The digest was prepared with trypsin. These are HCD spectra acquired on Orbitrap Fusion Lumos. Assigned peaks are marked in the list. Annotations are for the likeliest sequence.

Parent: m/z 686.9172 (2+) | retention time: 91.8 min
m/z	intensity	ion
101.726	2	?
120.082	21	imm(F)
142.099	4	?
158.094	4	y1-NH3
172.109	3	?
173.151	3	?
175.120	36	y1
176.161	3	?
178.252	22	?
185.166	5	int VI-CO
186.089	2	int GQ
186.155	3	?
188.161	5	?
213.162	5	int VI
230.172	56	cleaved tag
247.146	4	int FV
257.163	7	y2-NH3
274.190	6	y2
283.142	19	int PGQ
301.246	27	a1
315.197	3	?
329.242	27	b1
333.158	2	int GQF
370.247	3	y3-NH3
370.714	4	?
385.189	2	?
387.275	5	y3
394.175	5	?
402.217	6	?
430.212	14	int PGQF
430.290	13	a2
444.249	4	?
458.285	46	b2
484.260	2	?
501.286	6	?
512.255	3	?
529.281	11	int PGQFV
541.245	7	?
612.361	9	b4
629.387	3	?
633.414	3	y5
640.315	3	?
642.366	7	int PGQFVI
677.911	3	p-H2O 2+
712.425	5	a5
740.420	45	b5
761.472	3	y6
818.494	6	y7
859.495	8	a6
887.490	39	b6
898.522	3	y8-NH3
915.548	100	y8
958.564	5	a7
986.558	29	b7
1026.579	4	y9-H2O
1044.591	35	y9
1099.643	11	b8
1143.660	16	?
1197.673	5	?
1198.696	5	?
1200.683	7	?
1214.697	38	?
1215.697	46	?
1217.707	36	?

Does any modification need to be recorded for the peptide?
The answer is yes: a TMT 6/10/11-plex tag on the N-terminus.

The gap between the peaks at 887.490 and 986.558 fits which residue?
Observed 99.068, residue mass 99.068, matched to valine (V).

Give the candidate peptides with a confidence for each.
(+229.16)-VEPGQFVIVR [very high, 99%]